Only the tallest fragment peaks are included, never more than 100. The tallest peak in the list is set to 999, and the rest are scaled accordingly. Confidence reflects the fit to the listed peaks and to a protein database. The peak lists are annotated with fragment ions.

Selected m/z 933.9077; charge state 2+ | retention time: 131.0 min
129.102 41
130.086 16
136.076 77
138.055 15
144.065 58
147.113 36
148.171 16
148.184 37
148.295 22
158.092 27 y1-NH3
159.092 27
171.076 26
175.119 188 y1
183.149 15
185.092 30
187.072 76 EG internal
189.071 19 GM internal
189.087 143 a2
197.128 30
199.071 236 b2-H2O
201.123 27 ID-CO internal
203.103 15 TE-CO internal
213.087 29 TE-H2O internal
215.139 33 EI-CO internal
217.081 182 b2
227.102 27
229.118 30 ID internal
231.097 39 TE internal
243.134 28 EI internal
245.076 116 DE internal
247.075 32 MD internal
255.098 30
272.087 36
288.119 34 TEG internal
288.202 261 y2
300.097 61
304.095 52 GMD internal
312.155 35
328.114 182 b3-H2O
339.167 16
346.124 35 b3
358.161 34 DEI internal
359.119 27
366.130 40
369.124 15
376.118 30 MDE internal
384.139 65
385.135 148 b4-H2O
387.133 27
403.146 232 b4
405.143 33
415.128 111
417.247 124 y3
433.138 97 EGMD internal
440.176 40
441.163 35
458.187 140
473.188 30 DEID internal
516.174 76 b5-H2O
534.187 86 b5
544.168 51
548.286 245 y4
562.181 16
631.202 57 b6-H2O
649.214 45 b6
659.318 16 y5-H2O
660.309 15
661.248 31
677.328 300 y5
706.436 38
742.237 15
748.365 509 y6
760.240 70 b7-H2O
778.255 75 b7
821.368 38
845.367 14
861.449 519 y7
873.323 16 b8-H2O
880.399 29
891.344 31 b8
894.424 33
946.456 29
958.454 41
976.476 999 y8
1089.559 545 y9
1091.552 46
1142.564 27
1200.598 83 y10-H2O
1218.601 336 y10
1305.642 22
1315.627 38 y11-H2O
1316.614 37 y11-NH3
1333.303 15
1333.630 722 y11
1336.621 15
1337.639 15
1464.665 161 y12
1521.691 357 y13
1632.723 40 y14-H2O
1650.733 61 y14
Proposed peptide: DTEGMDEIDLAEMELR
Estimated confidence: 0.99
Modified residues: none; Mass error: -0.8 ppm; Explained intensity: 83%; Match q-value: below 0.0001; Taxon: Mus musculus; Measured neutral mass: 1865.801 Da

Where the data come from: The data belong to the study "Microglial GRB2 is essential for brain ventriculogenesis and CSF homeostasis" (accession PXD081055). Sampled organism(s): Mus musculus. Sample details: material: whole brain; genotype: microglia-specific Grb2 knockout (Cx3cr1-Cre Grb2 fl/fl); health: hydrocephalus. Proteolytic enzyme: trypsin. Spectra were acquired by HCD fragmentation; the instrument was Q Exactive Plus.